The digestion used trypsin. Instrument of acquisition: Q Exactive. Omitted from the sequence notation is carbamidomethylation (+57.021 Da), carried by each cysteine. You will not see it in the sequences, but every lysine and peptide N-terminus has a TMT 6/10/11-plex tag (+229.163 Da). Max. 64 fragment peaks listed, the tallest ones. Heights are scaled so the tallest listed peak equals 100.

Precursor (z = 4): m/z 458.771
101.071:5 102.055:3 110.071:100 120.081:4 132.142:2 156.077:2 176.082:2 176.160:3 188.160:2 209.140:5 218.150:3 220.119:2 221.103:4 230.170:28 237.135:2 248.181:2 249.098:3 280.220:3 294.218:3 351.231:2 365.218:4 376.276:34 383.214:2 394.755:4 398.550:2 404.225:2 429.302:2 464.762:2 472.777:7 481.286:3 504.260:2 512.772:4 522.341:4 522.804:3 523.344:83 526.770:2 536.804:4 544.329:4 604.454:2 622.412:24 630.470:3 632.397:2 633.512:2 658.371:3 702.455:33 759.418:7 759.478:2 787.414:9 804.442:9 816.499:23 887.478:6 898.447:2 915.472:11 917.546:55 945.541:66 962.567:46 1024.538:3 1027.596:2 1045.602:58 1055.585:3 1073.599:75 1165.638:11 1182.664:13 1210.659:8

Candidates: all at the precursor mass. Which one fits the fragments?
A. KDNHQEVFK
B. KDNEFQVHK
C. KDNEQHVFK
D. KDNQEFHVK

Best fit: C

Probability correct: 99%
Fragment assignments:
- y1 +K, 376.276
- y2 +F, 523.344
- y3 +V, 622.412
- y4 +H, 759.478
- b1++ +K, 294.218
- b2 +D, 702.455
- b3 +N, 816.499
- b4 +E, 945.541
- b5 +Q, 1073.599
- b6 +H, 1210.659
- b6+++, 404.225
- b4-NH3++, 464.762
- b5-H2O, 1055.585
- a4, 917.546
- a5, 1045.602
- a6, 1182.664
- internal HV-CO, 209.140
- internal HV, 237.135
- imm Q, 101.071
- imm E, 102.055
- imm H, 110.071
- imm F, 120.081
- tag ion, 230.170